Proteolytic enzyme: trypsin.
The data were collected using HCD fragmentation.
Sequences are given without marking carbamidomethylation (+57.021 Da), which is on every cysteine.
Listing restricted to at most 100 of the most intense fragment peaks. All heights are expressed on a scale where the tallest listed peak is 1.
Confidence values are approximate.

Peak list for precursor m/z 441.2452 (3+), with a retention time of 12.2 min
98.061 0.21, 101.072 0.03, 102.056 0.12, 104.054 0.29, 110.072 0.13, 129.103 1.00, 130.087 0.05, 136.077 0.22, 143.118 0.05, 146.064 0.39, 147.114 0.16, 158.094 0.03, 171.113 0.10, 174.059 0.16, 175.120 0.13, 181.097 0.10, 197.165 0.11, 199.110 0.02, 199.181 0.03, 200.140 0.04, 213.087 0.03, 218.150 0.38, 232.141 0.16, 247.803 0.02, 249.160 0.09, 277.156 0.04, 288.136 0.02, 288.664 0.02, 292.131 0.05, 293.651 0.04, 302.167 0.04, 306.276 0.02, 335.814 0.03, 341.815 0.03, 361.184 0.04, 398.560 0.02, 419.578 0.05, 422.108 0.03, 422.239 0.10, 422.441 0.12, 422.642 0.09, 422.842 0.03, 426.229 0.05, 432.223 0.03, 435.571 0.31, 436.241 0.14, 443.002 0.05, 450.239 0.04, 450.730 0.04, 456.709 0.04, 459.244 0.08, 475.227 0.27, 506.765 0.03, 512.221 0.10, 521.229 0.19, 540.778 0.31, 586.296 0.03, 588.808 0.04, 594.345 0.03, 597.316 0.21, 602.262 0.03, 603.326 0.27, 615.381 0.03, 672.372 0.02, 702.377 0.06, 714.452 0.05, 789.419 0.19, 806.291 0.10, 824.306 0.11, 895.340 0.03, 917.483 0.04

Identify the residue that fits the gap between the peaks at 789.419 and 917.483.
The gap amounts to 128.064; the matching residue is glutamine (Q) at residue mass 128.059.

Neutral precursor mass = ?
Applying (m/z − 1.00728) × 3 yields 1320.714 Da.

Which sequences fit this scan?
  KIYQSVKNEGR (99%)

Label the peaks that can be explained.
m/z 175.120: y(1) +R
m/z 232.141: y(2) +G
m/z 361.184: y(3) +E
m/z 181.097: y(3)++
m/z 475.227: y(4) +N
m/z 603.326: y(5) +K
m/z 302.167: y(5)++
m/z 789.419: y(7) +SV
m/z 917.483: y(8) +Q
m/z 459.244: y(8)++
m/z 540.778: y(9)++ +Y
m/z 597.316: y(10)++ +I
m/z 158.094: y(1)-NH3
m/z 586.296: y(5)-NH3
m/z 293.651: y(5)-NH3++
m/z 450.239: y(8)-H2O++
m/z 450.730: y(8)-NH3++
m/z 588.808: y(10)-NH3++
m/z 435.571: parent-NH3+++
m/z 101.072: Imm-Q
m/z 102.056: Imm-E
m/z 136.077: Imm-Y

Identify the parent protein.
Helicase-like transcription factor (HLTF, Q14527), residues 676 to 686.